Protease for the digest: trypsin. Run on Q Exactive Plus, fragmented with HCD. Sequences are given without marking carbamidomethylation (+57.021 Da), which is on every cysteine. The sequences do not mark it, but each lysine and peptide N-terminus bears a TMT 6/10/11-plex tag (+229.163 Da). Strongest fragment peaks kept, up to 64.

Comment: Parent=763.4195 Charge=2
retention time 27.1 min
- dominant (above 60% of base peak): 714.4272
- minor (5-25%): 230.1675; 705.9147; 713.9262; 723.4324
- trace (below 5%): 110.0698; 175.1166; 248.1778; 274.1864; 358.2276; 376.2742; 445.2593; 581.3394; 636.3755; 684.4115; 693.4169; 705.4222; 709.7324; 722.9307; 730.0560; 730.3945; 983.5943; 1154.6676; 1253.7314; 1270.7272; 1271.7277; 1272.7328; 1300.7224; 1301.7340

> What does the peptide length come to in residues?
Peptide length = 9 residues.

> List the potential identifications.
GASPWKS[Phospho]VR (98%)

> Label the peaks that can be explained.
175.1166 y1
274.1864 y2
358.2276 b2
445.2593 b3
714.4272 parent-H3PO4 2+
983.5943 y6-H3PO4
1154.6676 b7-H3PO4
1253.7314 b8-H3PO4

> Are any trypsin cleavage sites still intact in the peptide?
Count: 1. Location: after K6.